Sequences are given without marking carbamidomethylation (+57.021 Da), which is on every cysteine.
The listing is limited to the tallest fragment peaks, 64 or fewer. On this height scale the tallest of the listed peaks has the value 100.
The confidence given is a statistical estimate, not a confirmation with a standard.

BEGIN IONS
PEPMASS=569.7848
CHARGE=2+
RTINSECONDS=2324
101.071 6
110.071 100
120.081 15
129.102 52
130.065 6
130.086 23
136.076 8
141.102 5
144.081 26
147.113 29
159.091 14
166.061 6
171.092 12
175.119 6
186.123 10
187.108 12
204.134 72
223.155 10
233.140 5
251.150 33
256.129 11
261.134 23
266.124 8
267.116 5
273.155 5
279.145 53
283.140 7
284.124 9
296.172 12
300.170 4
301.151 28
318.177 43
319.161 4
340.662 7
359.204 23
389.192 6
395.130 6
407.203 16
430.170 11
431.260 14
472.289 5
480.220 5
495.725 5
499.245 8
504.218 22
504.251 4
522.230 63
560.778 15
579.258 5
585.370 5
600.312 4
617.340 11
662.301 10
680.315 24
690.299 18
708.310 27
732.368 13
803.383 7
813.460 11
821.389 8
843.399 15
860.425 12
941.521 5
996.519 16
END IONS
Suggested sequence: [+42.0106]-VHQDWLNGK (very high)
PTMs: acetylation on the N-terminus
Theoretical neutral mass: 1137.5567 Da
Matched intensity: 76%
Backbone bonds with an ion: 8 of 8
Protein's organism: Homo sapiens
Ions assigned:
| m/z | ion |
|---|---|
| 110.07 | H immonium |
| 204.13 | y2 |
| 522.23 | b4 |
| 279.15 | b2 |
| 129.10 | y1-18 |
| 318.18 | y3 |
| 251.15 | a2 |
| 147.11 | y1 |
| 301.15 | y3-17 |
| 708.31 | b5 |
| 680.32 | a5 |
| 261.13 | b2-18 |
| 130.09 | y1-17 |
| 504.22 | b4-18 |
| 690.30 | b5-18 |
| 407.20 | b3 |
| 560.78 | precursor-18(2+) |
| 843.40 | y7-17 |
| 159.09 | W immonium |
| 431.26 | y4 |
| 732.37 | y6 |
| 187.11 | y2-17 |
| 860.43 | y7 |
| 617.34 | y5 |
| 430.17 | int. QDW |
| 186.12 | y2-18 |
| 499.25 | y8(2+) |
| 266.12 | int. HQ |
| 821.39 | b6 |
| 803.38 | b6-18 |
| 389.19 | b3-18 |
| 101.07 | Q immonium |
| 300.17 | int. WL |
| 600.31 | y5-17 |

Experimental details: Derived from Homo sapiens. Recorded for this sample: clinical group: histologically normal; time: adult; material: liver; extract: SDS-PAGE gel protein fractionation; method: gel fractionation, LTQ Orbitrap Velos; fraction: 07. Ions fragmented via HCD.